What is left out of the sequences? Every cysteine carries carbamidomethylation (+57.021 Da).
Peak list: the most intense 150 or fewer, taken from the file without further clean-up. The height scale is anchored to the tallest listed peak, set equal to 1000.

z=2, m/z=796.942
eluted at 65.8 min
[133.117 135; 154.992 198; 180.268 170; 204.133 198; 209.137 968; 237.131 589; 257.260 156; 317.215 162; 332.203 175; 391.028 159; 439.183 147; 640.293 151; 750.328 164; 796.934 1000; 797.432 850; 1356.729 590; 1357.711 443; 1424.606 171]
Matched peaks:
mz,ion
204.13,y(2)
209.14,a(2)
237.13,b(2)
317.22,y(3)
332.20,b(3)-H2O
1356.73,y(12)
Suggested sequence: HVLLAVRNDEELGK [tentative, 60%]

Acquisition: RNA-centric pull-down of plant proteins with RNA fragment baits; proteomic LC-MS/MS on an Orbitrap Exploris 480. Recorded for this sample: organism: Nicotiana benthamiana. Digestion was done with trypsin. MS/MS on Orbitrap Exploris 480, fragmentation by HCD.